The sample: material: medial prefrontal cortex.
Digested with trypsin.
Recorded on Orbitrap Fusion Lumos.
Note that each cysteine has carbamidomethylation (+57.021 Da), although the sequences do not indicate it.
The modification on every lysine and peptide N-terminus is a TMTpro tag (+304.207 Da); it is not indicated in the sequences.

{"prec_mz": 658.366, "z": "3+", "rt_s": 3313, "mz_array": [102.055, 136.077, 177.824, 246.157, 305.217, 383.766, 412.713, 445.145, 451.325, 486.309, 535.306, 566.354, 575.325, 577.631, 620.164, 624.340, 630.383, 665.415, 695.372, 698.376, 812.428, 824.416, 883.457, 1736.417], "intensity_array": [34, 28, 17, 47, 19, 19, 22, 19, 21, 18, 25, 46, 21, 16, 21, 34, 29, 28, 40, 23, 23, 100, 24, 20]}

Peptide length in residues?
The peptide has 12 residues.

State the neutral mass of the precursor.
1972.076 Da, obtained as 3 × (m/z − 1.00728).

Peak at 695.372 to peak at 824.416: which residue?
Measured gap 129.044 versus residue mass 129.043: a match to glutamate (E).

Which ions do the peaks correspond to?
y1 at 451.33; y2 at 566.35; y3 at 665.42; b3 at 624.34; b4 at 695.37; b5 at 824.42; imm(E) at 102.06; cleaved tag at 305.22

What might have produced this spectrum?
SMTAELEELVDK - 99%

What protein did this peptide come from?
Isoform 2 of SH3 and multiple ankyrin repeat domains protein 2 (Shank2, Q80Z38-2), residues 372 to 383 (not unique: other genes encoding it, 2).

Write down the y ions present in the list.
y1, y2 and y3.

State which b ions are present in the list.
b3, b4 and b5.

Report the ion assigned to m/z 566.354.
The annotation at m/z 566.354 is y2, which stands for the last 2 residues (DK), charge 1+.